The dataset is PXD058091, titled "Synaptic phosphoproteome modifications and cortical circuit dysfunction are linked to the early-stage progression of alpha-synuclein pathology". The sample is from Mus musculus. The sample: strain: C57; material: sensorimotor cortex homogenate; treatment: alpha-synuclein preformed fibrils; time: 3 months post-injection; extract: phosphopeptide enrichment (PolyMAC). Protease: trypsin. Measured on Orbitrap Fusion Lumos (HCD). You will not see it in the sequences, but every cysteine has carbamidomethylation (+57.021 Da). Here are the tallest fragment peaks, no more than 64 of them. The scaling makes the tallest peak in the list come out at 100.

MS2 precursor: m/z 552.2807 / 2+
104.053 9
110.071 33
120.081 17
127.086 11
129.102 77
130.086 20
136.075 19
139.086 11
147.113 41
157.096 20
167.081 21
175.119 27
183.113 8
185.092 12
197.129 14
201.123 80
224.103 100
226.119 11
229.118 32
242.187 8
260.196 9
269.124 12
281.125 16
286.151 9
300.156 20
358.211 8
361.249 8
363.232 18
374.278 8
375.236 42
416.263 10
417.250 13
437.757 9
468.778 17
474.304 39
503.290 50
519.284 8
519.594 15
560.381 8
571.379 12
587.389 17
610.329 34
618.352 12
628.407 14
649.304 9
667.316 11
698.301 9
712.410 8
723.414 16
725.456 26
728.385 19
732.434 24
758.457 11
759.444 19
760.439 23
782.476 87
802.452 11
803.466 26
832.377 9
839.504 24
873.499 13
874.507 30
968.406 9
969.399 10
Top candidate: S[Phospho]PGGPGPLTLK
Certainty: high
Formula: C46H79N12O17P
Error: +4.0 ppm
Share of listed intensity explained: 41%
Bond coverage: 9 of 10
Protein match: Zyxin (Zyx, Q62523)
Location: 336-346
Order not fixed by the main ion series: P7-L8
Peak identities:
104.053 9 "?"
110.071 33 "?"
120.081 17 "?"
127.086 11 "?"
129.102 77 "y1-H2O"
130.086 20 "y1-NH3"
136.075 19 "?"
139.086 11 "?"
147.113 41 "y1"
157.096 20 "?"
167.081 21 "b2-H3PO4"
175.119 27 "?"
183.113 8 "?"
185.092 12 "?"
197.129 14 "?"
201.123 80 "?"
224.103 100 "b3-H3PO4"
226.119 11 "?"
229.118 32 "?"
242.187 8 "y2-H2O"
260.196 9 "y2"
269.124 12 "internal-GGPG"
281.125 16 "b4-H3PO4"
286.151 9 "?"
300.156 20 "?"
358.211 8 "?"
361.249 8 "y3"
363.232 18 "y7²⁺"
374.278 8 "?"
375.236 42 "?"
416.263 10 "?"
417.250 13 "?"
437.757 9 "?"
468.778 17 "y10²⁺"
474.304 39 "?"
503.290 50 "precursor-H3PO4²⁺"
519.284 8 "?"
519.594 15 "?"
560.381 8 "?"
571.379 12 "y5"
587.389 17 "?"
610.329 34 "?"
618.352 12 "?"
628.407 14 "y6"
649.304 9 "?"
667.316 11 "?"
698.301 9 "?"
712.410 8 "?"
723.414 16 "?"
725.456 26 "y7"
728.385 19 "?"
732.434 24 "?"
758.457 11 "?"
759.444 19 "?"
760.439 23 "?"
782.476 87 "y8"
802.452 11 "?"
803.466 26 "?"
832.377 9 "?"
839.504 24 "y9"
873.499 13 "?"
874.507 30 "?"
968.406 9 "?"
969.399 10 "?"